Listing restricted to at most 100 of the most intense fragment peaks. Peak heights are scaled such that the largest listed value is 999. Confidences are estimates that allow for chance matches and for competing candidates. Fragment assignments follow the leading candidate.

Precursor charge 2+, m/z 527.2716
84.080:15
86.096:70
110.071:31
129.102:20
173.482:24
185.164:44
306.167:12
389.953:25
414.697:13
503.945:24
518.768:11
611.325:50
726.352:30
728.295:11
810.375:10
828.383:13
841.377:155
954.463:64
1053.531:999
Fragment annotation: 611.325 y5+ | 306.167 y5++ | 726.352 y6+ +D | 841.377 y7+ +D | 954.463 y8+ +I | 185.164 a2+ | 1053.531 parent+ | 86.096 imm L/I | 110.071 imm H
Peptide call: VIDDHERGL
Match confidence: 99%
Modified residues: none | Formula: C44H72N14O16 | Theoretical neutral mass: 1052.5251 Da | Precursor error: +3.4 ppm | Source protein: Death effector domain-containing protein (DEDD, O75618) | Residues whose order the peaks leave open: H5-L9

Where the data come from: Source species: Homo sapiens. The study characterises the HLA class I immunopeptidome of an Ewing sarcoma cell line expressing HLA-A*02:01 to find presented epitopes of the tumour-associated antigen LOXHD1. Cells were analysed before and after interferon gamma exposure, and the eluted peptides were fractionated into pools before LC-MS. Experimental condition: run type: fraction series; strain: SK-N-MC expressing HLA-A*02:01; material: cells; health: Ewing sarcoma; treatment: untreated; extract: HLA class I peptides (bb7.2 immunoprecipitation); fraction: 3. No protease was used to prepare these peptides. Instrument = Orbitrap Fusion.